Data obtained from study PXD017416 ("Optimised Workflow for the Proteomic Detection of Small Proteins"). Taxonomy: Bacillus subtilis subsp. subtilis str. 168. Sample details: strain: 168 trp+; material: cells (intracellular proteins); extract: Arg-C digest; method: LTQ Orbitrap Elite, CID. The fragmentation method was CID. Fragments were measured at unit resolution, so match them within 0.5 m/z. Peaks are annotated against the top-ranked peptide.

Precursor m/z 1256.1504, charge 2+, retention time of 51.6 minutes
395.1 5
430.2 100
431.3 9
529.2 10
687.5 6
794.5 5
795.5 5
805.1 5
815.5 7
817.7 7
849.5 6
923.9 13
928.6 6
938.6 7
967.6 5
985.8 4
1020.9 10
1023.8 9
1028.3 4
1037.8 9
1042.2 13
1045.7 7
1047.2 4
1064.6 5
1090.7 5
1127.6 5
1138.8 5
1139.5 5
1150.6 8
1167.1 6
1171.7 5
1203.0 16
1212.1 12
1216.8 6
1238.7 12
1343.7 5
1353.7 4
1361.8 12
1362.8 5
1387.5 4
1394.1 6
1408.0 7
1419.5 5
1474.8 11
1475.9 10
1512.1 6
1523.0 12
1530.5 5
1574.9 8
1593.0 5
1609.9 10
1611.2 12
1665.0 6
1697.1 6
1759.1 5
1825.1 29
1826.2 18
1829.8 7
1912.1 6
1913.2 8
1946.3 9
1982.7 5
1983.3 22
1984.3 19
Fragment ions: 430.2 (y4); 529.2 (y5); 687.5 (y7); 815.5 (y8); 1361.8 (y13); 1474.8 (y14); 1759.1 (y17); 938.6 (b9); 1037.8 (b10); 1150.6 (b11); 1394.1 (b13); 1523.0 (b14); 1609.9 (b15); 1697.1 (b16); 1825.1 (b17); 1912.1 (b18); 1983.3 (b19); 1212.1 (b23++); 1343.7 (y13-H2O); 849.5 (b8-H2O); 1593.0 (b15-NH3); 1020.9 (b10-NH3 or y20-H2O++); 431.3 (y4 iso1); 1362.8 (y13 iso1); 1475.9 (y14 iso1); 1826.2 (b17 iso1); 1913.2 (b18 iso1); 1984.3 (b19 iso1)
Best hit: LLNIIDANAVLDKESSQSAVPDQA (near certain, 99%)
Modified residues: none; Elemental formula: C107H179N29O40; Theoretical neutral mass: 2510.2864 Da; Mass error: -0.1 ppm; Cleavages seen: 13 of 23; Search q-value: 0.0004; Organism: Bacillus subtilis; Measured neutral mass: 2510.286 Da; Residues whose order the peaks leave open: L1-A7, N8-A9, D12-K13, P21-Q23